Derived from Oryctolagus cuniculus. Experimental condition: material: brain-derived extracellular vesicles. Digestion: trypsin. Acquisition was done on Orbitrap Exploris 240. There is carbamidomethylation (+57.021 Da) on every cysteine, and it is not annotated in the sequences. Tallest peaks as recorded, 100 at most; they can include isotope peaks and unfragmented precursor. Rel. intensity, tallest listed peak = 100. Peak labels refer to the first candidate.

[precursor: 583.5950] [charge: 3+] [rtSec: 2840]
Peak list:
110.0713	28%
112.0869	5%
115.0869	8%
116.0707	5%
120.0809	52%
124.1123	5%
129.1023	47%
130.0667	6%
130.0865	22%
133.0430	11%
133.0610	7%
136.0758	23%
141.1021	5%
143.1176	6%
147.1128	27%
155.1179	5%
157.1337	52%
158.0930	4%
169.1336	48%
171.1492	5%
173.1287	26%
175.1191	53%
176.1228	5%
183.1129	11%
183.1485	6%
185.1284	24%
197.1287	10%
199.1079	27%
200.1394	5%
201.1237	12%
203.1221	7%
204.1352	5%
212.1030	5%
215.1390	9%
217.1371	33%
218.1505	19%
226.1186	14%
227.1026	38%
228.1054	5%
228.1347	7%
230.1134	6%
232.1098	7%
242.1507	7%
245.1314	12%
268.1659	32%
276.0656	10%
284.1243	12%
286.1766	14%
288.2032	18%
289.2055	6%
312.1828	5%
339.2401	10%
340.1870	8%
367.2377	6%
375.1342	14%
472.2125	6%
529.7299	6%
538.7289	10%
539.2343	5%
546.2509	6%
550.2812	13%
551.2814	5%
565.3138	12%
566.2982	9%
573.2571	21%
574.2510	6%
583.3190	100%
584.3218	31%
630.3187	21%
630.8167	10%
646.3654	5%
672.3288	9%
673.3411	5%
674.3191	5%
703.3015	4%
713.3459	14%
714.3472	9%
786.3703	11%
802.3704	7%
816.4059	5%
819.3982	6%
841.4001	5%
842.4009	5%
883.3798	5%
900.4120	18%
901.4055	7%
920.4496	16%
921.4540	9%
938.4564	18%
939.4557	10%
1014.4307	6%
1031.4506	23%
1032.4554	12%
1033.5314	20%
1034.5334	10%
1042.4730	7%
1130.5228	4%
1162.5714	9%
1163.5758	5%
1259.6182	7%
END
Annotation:
m/z 175.1191: y1+ +R
m/z 312.1828: y2+ +H
m/z 472.2125: y3+ +C
m/z 573.2571: y4+ +T
m/z 672.3288: y5+ +V
m/z 786.3703: y6+ +N
m/z 900.4120: y7+ +N
m/z 1031.4506: y8+ +M
m/z 1130.5228: y9+ +V
m/z 703.3015: y11++ +DC
m/z 245.1314: b2+ +LM
m/z 158.0930: y1-NH3+
m/z 883.3798: y7-NH3+
m/z 1014.4307: y8-NH3+
m/z 217.1371: a2+
m/z 110.0713: imm. H
m/z 112.0869: imm. R-NH3
m/z 133.0430: imm. C(cam)
m/z 176.1228: y1+ isotope
m/z 1032.4554: y8+ isotope
Proposed peptide: LMVDCVMNNVTCHR 99%
Bonds covered: 11 of 13
Protein match: Fatty acid binding protein 5 (FABP5, G1SZ91)
Protein positions: 82-95
Taxon: Oryctolagus cuniculus
Measured neutral mass: 1747.763 Da